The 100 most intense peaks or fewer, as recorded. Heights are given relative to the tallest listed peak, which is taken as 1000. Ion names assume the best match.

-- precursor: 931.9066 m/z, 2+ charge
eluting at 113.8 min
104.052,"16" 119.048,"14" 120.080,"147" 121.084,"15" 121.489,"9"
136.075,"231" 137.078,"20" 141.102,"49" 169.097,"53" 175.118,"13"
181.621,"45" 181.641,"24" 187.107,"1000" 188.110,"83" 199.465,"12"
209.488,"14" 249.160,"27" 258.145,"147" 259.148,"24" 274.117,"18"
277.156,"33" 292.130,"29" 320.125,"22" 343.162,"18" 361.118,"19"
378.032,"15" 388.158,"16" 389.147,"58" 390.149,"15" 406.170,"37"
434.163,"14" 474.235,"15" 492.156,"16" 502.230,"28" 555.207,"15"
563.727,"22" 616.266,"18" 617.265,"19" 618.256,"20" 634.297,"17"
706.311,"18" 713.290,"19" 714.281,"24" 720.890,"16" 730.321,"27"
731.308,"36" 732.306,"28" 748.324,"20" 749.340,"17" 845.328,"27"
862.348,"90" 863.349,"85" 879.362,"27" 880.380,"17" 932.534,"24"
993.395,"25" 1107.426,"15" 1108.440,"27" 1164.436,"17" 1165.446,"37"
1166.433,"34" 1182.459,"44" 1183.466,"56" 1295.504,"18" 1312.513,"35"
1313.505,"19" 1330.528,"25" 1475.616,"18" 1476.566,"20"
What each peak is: y2 at 187.107, y3 at 258.145, b2 at 292.130, b3 at 406.170, b6 at 748.324, b7 at 879.362, b10 at 1182.459, y2-18 at 169.097, b2-18 at 274.117, b3-18 at 388.158, b3-17 at 389.147, b4-17 at 502.230, b5-18 at 616.266, b5-17 at 617.265, b6-18 at 730.321, b6-17 at 731.308, b7-17 at 862.348, b8-17 at 993.395, b9-18 at 1107.426, b10-18 at 1164.436, b10-17 at 1165.446, b11-17 at 1312.513, internal YI-28 at 249.160, internal YI at 277.156, internal DGF at 320.125, internal NLD at 343.162, internal DNM at 361.118, internal DNMM at 492.156, immonium M at 104.052, immonium F at 120.080, immonium Y at 136.075, immonium F iso1 at 121.084, immonium Y iso1 at 137.078, y2 iso1 at 188.110, y3 iso1 at 259.148, b3-17 iso1 at 390.149, b6-17 iso1 at 732.306, b7-17 iso1 at 863.349, b10 iso1 at 1183.466
Shortlist:
  QYNLDNMMDGFYIAPA, strong, 90%
Calculated monoisotopic mass: 1861.8015 Da; Matched intensity: 81%; Cleavages seen: 7 of 15; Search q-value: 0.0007; Precursor neutral mass: 1861.799 Da

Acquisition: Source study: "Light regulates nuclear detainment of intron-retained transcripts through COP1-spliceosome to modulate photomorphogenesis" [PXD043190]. Source species: Arabidopsis thaliana. Sample details: genotype: DCS2 overexpression (YFP tag); treatment: immunoprecipitation bait DCS2 (YFP tag). Enzymatic digestion was performed using trypsin. Setup: Orbitrap Fusion, HCD.